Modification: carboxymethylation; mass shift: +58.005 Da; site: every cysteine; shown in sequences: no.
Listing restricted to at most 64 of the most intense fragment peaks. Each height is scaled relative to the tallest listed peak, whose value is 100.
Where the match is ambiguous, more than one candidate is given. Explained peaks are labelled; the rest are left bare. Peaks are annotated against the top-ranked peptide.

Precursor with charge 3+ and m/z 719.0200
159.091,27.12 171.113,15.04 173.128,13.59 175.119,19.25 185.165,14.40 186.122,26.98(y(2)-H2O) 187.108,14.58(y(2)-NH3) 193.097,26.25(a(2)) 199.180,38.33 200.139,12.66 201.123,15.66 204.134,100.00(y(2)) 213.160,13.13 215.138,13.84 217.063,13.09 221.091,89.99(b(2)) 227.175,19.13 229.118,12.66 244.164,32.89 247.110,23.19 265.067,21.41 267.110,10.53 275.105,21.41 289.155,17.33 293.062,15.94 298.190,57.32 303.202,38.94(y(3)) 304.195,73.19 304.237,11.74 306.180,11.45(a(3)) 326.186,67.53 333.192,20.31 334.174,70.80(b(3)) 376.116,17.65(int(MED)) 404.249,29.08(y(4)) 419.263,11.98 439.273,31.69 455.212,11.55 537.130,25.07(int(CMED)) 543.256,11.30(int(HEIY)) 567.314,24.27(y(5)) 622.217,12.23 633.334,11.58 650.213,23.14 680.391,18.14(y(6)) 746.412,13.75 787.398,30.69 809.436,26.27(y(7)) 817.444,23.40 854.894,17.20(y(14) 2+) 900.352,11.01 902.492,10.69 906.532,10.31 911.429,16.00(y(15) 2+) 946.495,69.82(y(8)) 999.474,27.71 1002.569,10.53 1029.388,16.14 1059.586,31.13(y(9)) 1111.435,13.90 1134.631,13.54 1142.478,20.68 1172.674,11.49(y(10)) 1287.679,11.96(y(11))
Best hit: YGIICMEDLIHEIYTVGK (confident)
Molecular formula: C97H151N21O30S2; Error: +0.2 ppm; Share of listed intensity explained: 43%; Cleavages seen: 13 of 17; Observed mass: 2154.038 Da; Order not fixed by the main ion series: Y1-G2, C5-E7, G17-K18

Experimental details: The study's record names Callithrix jacchus and Mus musculus. The sample: health: normal; time: adult; extract: postsynaptic density fraction. Digestion was done with trypsin. Instrument used: Q Exactive HF-X. Fragmentation used: HCD.